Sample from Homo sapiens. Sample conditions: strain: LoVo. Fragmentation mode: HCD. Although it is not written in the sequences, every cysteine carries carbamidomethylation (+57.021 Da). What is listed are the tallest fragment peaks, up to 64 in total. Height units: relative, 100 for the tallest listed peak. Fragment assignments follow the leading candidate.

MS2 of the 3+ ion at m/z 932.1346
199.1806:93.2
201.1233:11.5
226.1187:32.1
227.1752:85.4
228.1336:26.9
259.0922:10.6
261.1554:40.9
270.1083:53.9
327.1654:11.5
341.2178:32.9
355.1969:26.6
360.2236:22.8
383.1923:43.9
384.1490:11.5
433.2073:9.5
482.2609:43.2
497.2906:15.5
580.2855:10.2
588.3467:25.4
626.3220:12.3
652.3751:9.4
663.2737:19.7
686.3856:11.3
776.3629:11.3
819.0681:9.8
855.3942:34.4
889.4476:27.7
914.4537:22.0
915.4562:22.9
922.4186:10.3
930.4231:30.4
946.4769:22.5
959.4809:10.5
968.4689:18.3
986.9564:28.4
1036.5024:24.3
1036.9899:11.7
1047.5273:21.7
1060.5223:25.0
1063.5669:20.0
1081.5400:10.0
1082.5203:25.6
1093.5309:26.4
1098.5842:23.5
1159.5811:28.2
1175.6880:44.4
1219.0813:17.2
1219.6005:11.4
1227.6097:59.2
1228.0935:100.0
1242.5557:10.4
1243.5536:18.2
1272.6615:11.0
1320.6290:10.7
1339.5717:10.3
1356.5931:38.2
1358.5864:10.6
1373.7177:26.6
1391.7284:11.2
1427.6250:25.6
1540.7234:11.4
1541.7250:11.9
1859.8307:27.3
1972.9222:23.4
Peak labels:
- 261.1554: y2 +NK
- 360.2236: y3 +V
- 497.2906: y4 +H
- 626.3220: y5 +E
- 855.3942: y7 +ND
- 968.4689: y8 +L
- 1082.5203: y9 +N
- 1242.5557: y10 +C
- 1356.5931: y11 +N
- 1427.6250: y12 +A
- 1540.7234: y13 +L
- 1859.8307: y16 +GFD
- 930.4231: y16++
- 1972.9222: y17 +L
- 986.9564: y17++
- 1036.5024: y18++ +V
- 1227.6097: y22++
- 227.1752: b2 +LL
- 341.2178: b3 +N
- 1339.5717: y11-NH3
- 1219.0813: y22-NH3++
- 199.1806: a2
- 228.1336: internal LN
- 270.1083: internal PGD
- 383.1923: internal PGDL
- 384.1490: internal NPGD
- 433.2073: internal LGFD
- 482.2609: internal PGDLV
- 1541.7250: y13 13C
Peptide: LLNPGDLVLGFDLANCNLNDEHVNK
Assignment confidence: 99%
PTMs: only the fixed ones | Molecular formula: C121H192N34O40S | Calculated monoisotopic mass: 2793.3756 Da | Precursor mass error: +2.3 ppm | Species: Homo sapiens | Order not fixed by the main ion series: P4-L7, G10-D12, N19-D20, N24-K25